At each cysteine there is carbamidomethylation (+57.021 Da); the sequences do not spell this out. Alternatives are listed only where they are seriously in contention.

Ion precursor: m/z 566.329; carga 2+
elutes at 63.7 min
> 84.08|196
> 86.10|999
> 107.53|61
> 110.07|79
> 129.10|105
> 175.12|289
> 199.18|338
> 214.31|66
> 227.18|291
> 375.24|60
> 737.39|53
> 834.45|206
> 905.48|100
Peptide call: ILAPNTFTVR (secure)
Formula: C52H86N14O14
Theoretical neutral mass: 1130.6448 Da
Cleavages seen: 5 of 9
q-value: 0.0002
Order taken from the database: N5-F7, T8-V9
Fragment annotation:
* 86.10 = imm. L/I
* 199.18 = a2
* 227.18 = b2
* 175.12 = y1
* 834.45 = y7
* 905.48 = y8
* 375.24 = y3
* 737.39 = y6

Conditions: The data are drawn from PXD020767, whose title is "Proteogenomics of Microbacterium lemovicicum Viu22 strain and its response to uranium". The biological source of the sample is Microbacterium sp. LEw-1055. Sample details: strain: Viu22. The proteins were cleaved with trypsin. Spectra from Q Exactive HF.